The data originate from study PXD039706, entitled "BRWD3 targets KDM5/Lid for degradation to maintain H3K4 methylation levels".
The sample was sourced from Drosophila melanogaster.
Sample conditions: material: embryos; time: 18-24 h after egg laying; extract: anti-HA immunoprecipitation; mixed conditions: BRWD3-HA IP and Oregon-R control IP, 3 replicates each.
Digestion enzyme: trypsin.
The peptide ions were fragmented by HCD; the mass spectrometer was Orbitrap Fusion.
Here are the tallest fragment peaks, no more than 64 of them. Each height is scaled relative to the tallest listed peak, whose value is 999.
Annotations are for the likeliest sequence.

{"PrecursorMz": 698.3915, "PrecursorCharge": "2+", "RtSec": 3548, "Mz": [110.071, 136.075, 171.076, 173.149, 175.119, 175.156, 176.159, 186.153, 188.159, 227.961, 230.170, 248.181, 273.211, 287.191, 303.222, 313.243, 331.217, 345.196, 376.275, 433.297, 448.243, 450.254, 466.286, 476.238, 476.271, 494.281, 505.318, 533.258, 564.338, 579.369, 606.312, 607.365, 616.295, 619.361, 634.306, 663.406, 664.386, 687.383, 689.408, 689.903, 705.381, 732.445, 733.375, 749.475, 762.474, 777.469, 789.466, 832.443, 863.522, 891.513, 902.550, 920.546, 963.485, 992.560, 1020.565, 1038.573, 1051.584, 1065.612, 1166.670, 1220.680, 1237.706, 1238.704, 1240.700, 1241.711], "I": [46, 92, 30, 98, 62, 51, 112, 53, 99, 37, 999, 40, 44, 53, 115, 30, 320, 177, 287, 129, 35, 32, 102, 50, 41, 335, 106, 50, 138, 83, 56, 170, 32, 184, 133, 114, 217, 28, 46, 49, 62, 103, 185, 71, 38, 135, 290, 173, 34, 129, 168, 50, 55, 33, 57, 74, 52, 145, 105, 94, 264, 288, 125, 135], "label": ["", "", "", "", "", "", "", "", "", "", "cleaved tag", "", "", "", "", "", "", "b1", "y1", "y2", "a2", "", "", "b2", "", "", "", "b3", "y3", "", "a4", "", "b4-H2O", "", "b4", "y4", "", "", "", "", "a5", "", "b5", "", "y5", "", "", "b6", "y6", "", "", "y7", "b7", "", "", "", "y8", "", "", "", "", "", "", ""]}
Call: [TMT6plex]-DMGTVVMGK[TMT6plex]
Est. probability: 0.99
Modifications: a TMT 6/10/11-plex tag on the N-terminus and a TMT 6/10/11-plex tag on K9
Formula: C54[13C]8H108N12[15N]2O17S2
Theoretical neutral mass: 1394.7667 Da
Cleavages seen: 8 of 8
Taxon: Drosophila melanogaster
Measured neutral mass: 1394.768 Da
Order taken from the database: none